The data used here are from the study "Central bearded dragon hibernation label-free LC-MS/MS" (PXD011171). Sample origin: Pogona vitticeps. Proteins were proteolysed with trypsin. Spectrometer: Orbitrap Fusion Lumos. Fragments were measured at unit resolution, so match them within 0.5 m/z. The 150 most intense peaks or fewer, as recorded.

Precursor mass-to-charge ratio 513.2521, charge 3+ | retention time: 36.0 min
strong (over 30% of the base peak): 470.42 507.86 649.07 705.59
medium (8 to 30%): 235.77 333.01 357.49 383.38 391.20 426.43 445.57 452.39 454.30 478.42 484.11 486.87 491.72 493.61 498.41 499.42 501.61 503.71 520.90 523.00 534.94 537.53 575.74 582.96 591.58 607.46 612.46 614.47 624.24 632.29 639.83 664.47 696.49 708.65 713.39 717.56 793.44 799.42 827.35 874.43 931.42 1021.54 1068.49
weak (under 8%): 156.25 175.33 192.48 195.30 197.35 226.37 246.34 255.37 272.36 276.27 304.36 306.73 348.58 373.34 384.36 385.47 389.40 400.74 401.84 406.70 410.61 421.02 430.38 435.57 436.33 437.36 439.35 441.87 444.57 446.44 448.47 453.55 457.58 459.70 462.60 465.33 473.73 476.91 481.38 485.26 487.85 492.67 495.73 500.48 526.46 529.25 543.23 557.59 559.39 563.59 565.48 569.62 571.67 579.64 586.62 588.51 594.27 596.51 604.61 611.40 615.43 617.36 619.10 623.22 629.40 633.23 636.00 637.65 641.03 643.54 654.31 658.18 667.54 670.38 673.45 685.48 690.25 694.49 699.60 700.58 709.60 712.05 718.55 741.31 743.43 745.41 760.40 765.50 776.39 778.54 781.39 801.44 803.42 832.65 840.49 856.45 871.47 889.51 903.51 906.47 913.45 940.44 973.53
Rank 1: KIDC(+57.02)DLEGHPTPR (99%)
Modified residues: carbamidomethylation on C4 | Theoretical neutral mass: 1536.7355 Da | Precursor error: -0.7 ppm | From protein: transketolase (TKTL1, A0A6J0TKD4) | Order not fixed by the main ion series: P10-R13
Fragment annotation: y4 470.42, y4(2+) 235.77, y5 607.46, y6 664.47, y6(2+) 333.01, y7 793.44, y8 906.47, y9 1021.54, y10(2+) 591.58, y11(2+) 649.07, y12(2+) 705.59, b5 632.29, b6 745.41, b7 874.43, b8 931.42, b9 1068.49, b9(2+) 534.94, y4-H2O 452.39, y4-H2O isotope 453.55, b5 isotope 633.23